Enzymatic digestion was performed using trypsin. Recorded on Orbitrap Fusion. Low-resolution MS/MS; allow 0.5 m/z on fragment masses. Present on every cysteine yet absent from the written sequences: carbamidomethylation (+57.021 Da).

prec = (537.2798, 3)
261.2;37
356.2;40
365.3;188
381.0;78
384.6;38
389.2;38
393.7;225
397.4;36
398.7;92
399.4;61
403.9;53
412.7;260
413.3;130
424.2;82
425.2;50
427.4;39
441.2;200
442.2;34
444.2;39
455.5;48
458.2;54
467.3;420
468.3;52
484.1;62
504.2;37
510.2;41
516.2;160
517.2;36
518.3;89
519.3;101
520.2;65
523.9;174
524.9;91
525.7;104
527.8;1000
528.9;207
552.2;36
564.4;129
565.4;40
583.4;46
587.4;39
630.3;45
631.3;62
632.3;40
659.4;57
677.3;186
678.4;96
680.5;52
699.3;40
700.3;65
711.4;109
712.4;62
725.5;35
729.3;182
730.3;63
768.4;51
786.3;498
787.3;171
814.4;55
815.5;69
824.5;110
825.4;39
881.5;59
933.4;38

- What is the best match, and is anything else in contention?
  {"LHTIVIM(+15.99)GPSDEGPK": "99%"}

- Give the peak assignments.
  y7 (729.3) | y7++ (365.3) | y8 (786.3) | y8++ (393.7) | y9 (933.4) | y9++ (467.3) | y10++ (523.9) | b6 (677.3) | b7 (824.5) | b7++ (412.7) | b8 (881.5) | b8++ (441.2) | b6-H2O (659.4) | b5 or y11-H2O++ (564.4) | b6 13C (678.4) | y7 13C (730.3) | y8 13C (787.3) | b7 13C (825.4)

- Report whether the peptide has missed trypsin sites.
  No missed cleavages.

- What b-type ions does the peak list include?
  b6, b7 and b8.

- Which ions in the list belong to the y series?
  y7, y8, y9 and y10.